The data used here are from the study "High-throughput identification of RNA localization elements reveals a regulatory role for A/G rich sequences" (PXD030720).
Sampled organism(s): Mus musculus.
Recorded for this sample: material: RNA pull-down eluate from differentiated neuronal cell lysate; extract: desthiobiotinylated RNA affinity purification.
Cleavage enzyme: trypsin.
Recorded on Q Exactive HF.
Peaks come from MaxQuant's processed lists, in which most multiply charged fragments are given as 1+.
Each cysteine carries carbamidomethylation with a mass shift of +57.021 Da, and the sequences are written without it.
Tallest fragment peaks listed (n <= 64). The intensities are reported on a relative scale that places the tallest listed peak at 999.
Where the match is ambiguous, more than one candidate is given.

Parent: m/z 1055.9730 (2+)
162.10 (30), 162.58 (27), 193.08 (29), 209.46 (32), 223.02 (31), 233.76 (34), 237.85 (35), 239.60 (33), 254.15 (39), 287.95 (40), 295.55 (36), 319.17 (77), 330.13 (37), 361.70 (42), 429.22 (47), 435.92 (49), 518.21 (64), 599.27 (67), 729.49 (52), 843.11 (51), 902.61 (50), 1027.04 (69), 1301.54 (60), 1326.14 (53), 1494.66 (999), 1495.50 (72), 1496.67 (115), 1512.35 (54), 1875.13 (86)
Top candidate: STEEAVPGSSSVAVSSDSDGSR
Confidence: toss-up, 60%
Next best: none close
Peak labels:
- int. VPG, 254.15
- y3, 319.17
- int. EEA, 330.13
- b5, 518.21
- b6-H2O, 599.27
- y16, 1494.66